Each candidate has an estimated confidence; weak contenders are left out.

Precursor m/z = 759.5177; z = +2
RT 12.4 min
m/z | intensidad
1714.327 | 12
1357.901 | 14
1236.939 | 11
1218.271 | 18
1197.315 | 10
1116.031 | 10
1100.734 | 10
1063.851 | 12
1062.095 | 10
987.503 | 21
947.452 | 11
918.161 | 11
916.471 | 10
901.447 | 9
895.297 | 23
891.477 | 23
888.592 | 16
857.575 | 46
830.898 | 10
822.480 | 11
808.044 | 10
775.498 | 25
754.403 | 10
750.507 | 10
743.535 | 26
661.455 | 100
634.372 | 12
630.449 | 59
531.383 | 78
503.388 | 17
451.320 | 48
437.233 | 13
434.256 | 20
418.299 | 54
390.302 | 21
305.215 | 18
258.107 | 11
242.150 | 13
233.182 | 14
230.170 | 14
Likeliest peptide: (+304.21)-LLVLNPIK(+304.21) (confident, 99%)
Mods: a TMTpro tag on the N-terminus and a TMTpro tag on K8
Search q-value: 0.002
Species: Homo sapiens
Measured neutral mass: 1517.021 Da
Order not fixed by the main ion series: P6-I7
Identified fragments: 305.215 [intact tag], 390.302 [a1], 418.299 [b1], 451.320 [y1], 503.388 [a2], 531.383 [b2], 630.449 [b3], 661.455 [y3], 743.535 [b4], 750.507 [precursor-H2O(2+)], 775.498 [y4], 857.575 [b5], 888.592 [y5], 1100.734 [y7]

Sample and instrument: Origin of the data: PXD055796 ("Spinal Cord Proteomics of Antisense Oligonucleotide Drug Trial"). The sample analysed here came from Homo sapiens. Recorded for this sample: run type: fraction series; material: spinal cord tissue; extract: high-pH reversed-phase peptide fraction; fraction: 57. The digesting enzyme was trypsin. Acquisition details: instrument Orbitrap Astral, fragmentation HCD.